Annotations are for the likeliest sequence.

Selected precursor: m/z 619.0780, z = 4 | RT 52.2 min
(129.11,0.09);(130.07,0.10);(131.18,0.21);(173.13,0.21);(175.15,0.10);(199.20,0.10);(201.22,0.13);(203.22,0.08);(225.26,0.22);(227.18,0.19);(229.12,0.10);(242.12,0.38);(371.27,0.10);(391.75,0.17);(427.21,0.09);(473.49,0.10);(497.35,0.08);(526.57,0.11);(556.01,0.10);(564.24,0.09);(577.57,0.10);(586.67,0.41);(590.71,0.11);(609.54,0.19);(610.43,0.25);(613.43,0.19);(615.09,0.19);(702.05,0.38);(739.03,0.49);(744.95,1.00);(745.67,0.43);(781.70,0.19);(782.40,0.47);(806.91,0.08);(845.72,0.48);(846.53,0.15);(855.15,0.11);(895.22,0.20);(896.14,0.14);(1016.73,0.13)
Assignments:
ion	m/z
y8(2+)	473.49
y12(2+)	702.05
y13(2+) +S	745.67
y13(3+)	497.35
y14(3+) +S	526.57
y15(2+) +L	845.72
y15(3+)	564.24
y16(2+) +V	895.22
y20(3+)	744.95
b2 +LQ	242.12
b3 +E	371.27
y1-H2O	129.11
y1-NH3	130.07
y18(2+) or y9	1016.73
Sequence: LQEADQVLSSRTEALEALRSEK
Est. probability: 0.90
Modified residues: none
Explained intensity: 44%
Bond coverage: 8 of 21
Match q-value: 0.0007
Protein: Golgin subfamily A member 5 (Golga5, Q9QYE6)
Taxon: Mus musculus
Precursor neutral mass: 2472.283 Da
Order not shown by the fragments: L1-Q2, A4-Q6, R11-A14, L15-K22

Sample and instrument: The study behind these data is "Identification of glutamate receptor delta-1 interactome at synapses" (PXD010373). The specimen is from Mus musculus. Peptides were generated by digestion with trypsin. Spectra were acquired by HCD fragmentation; the instrument was Orbitrap Fusion Lumos. MS2 resolution: low (0.5 m/z tolerance).